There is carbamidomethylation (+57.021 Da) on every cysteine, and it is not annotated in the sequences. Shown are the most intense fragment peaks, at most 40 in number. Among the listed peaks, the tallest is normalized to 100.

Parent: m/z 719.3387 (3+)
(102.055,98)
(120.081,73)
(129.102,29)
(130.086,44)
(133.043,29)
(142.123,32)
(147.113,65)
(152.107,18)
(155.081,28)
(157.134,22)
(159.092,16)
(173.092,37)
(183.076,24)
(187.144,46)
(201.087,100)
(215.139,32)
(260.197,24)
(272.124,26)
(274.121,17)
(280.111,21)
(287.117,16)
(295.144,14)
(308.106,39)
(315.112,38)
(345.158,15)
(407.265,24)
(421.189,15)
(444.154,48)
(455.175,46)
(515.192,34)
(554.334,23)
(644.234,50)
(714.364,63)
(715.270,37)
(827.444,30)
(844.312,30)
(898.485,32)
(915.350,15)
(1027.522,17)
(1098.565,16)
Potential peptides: {"LTPGCEAEAEAEAICFFIK": "firm, 99%"}
Modified residues: only the fixed ones | Chemical formula: C95H146N22O31S2 | Calculated monoisotopic mass: 2154.9966 Da | Precursor error: -1.1 ppm | Explained intensity: 66% | Cleavages seen: 10 of 18 | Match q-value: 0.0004 | Protein: Fatty acid synthase (Fasn, P12785) | Location: 2349-2367 | Neutral mass: 2154.994 Da
Peak labels:
102.055 immonium E
120.081 immonium F
129.102 y1-H2O
130.086 y1-NH3
133.043 immonium C(cam)
147.113 y1
187.144 a2
215.139 b2
260.197 y2
272.124 internal-AEA
315.112 internal-PGC
345.158 internal-AIC
407.265 y3
421.189 internal-ICF
444.154 internal-PGCE
455.175 internal-CFF
515.192 internal-PGCEA
554.334 y4
644.234 internal-PGCEAE
714.364 y5
827.444 y6
898.485 y7
1027.522 y8
1098.565 y9

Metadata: The origin of the sample is Rattus norvegicus. Conditions of this sample: method: nanoLC-MS/MS, data-dependent acquisition, label-free. Digestion protease: trypsin.